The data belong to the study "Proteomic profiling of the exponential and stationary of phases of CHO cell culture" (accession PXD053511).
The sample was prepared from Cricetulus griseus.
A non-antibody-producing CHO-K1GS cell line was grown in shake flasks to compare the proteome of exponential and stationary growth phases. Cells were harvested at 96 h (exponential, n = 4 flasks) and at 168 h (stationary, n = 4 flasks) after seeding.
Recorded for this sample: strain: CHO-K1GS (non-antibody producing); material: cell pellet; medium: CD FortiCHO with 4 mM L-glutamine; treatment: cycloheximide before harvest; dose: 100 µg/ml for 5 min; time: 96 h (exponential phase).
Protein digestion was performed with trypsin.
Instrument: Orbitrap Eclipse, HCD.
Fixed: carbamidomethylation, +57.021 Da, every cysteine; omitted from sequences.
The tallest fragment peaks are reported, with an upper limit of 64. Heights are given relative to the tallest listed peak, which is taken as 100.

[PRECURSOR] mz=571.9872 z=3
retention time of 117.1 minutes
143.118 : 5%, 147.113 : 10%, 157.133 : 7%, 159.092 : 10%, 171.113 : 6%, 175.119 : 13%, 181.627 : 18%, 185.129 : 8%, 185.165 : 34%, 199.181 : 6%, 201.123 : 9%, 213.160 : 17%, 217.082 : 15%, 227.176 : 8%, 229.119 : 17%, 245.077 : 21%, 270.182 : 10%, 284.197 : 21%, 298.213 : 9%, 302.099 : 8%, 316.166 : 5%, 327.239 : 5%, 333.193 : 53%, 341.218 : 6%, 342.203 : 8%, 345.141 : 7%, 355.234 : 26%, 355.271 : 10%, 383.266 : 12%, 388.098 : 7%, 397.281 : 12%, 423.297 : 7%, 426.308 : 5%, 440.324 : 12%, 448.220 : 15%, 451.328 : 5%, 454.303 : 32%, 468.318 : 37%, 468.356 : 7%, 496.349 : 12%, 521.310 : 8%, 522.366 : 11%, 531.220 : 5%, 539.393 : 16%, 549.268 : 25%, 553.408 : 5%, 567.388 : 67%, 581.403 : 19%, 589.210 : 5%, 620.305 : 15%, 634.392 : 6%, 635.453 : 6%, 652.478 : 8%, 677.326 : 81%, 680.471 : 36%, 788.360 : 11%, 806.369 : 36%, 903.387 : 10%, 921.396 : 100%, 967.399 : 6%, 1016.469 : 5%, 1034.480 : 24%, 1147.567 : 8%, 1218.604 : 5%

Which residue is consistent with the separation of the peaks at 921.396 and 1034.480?
The residue mass of leucine or isoleucine (L/I) is 113.084, which matches the gap of 113.084.

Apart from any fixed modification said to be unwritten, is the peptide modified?
No, nothing to report.

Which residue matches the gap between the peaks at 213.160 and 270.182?
They sit 57.022 apart, and that matches glycine (G) (residue mass 57.021).

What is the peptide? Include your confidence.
{"VLGILALIDEGATDWK": "99%"}

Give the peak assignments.
143.12 = int. LG-CO, 147.11 = y1, 157.13 = int. LA-CO, 159.09 = W immonium, 171.11 = int. LG, 185.13 = int. LA, 185.17 = a2, 199.18 = int. IL-CO, 201.12 = int. ID-CO, 213.16 = b2, 217.08 = int. TD, 227.18 = int. IL, 229.12 = int. ID, 245.08 = int. DE, 270.18 = b3, 284.20 = int. LGI, 298.21 = int. ILA, 302.10 = int. DEG, 316.17 = y2-NH3, 333.19 = y2, 342.20 = int. LID, 345.14 = int. GATD, 355.23 = int. GILA, 355.27 = a4, 383.27 = b4, 397.28 = int. LGIL, 448.22 = y3, 468.36 = a5, 496.35 = b5, 539.39 = a6, 549.27 = y4, 567.39 = b6, 620.31 = y5, 652.48 = a7, 677.33 = y6, 680.47 = b7, 788.36 = y7-H2O, 806.37 = y7, 903.39 = y8-H2O, 921.40 = y8, 1016.47 = y9-H2O, 1034.48 = y9, 1147.57 = y10, 1218.60 = y11

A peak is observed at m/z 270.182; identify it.
At m/z 270.182: b3, corresponding to the first 3 residues (VLG), charge 1+.

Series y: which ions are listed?
y1, y2, y3, y4, y5, y6, y7, y8, y9, y10 and y11.

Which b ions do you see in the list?
b2, b3, b4, b5, b6 and b7.